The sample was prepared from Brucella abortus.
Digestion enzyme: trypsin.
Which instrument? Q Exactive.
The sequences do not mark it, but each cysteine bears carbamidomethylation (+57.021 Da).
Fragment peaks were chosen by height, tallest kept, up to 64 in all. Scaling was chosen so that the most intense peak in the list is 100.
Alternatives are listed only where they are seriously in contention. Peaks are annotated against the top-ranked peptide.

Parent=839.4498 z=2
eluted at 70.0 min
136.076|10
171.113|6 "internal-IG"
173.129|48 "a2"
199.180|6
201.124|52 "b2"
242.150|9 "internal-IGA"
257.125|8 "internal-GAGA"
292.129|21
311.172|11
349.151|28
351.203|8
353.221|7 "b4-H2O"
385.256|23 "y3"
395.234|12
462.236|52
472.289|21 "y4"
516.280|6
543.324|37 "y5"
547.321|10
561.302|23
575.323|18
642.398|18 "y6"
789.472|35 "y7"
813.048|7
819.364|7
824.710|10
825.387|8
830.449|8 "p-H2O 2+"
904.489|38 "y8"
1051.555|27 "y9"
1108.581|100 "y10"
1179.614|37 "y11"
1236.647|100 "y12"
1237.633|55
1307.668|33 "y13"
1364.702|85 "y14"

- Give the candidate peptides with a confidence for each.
  SLIGAGAGFDFVASPLR (very strong, 99%)

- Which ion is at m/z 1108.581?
  That's y10 at m/z 1108.581, in other words the last 10 residues (GFDFVASPLR), charge 1+.

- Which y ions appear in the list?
  y3, y4, y5, y6, y7, y8, y9, y10, y11, y12, y13 and y14.